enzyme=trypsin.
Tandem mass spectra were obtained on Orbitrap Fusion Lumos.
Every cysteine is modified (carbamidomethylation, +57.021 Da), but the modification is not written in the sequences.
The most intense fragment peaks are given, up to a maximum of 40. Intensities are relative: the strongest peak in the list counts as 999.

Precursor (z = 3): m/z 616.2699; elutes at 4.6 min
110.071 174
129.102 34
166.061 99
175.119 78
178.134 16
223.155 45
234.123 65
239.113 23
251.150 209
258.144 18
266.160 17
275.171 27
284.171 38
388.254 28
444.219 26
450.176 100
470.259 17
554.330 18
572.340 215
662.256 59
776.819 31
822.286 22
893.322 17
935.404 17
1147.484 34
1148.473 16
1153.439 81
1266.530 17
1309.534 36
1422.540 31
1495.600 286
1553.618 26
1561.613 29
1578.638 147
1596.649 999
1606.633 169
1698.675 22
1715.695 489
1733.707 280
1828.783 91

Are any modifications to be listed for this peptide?
No modification to report.

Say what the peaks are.
y1 +R at 175.119 | y3 +CD at 450.176 | y5 +PD at 662.256 | y6 +C at 822.286 | y7 +A at 893.322 | y9 +PY at 1153.439 | y10 +R at 1309.534 | y12 +GE at 1495.600 | y13 +T at 1596.649 | y14 +H at 1733.707 | b2 +IH at 251.150 | y13-H2O at 1578.638 | y14-H2O at 1715.695 | a2 at 223.155 | int(HT) at 239.113 | int(TGER) at 444.219 | immonium H at 110.071

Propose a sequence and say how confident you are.
#1 IHTGERPYACPDCDR (secure)

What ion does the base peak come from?
m/z: 1596.649 | Ion: y13 | Description: the last 13 residues (TGERPYACPDCDR), charge 1+

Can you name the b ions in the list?
b2.